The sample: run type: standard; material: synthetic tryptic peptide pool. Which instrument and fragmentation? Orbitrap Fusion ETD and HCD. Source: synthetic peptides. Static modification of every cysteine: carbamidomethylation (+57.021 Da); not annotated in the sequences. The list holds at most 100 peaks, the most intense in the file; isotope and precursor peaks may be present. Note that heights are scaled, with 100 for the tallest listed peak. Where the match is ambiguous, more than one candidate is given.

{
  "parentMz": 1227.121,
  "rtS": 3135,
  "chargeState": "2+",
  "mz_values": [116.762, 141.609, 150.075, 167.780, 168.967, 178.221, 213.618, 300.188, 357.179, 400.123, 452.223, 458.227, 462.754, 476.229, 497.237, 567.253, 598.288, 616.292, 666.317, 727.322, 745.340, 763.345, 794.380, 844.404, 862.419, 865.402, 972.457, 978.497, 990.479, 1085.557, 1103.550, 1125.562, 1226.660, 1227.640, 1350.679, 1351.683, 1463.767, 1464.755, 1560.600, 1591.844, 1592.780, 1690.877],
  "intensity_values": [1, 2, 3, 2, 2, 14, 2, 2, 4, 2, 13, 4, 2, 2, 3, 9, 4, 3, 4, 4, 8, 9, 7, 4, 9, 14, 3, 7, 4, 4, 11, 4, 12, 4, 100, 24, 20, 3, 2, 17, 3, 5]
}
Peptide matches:
- SSSLTSAEVQLPQFLAQVDNYR: 99%
Backbone bonds with an ion: 12 of 21 | Neutral mass: 2452.227 Da
Assigned peaks: y3 (452.223), y4 (567.253), y5 (666.317), y6 (794.380), y7 (865.402), y8 (978.497), y9 (1125.562), y11 (1350.679), y12 (1463.767), y13 (1591.844), y14 (1690.877), b5 (476.229), b8 (763.345), b9 (862.419), b10 (990.479), b11 (1103.550), b4-18 (357.179), b5-18 (458.227), b7-18 (616.292), b8-18 (745.340), b9-18 (844.404), b10-18 (972.457), b11-18 (1085.557), y11 iso1 (1351.683), y12 iso1 (1464.755)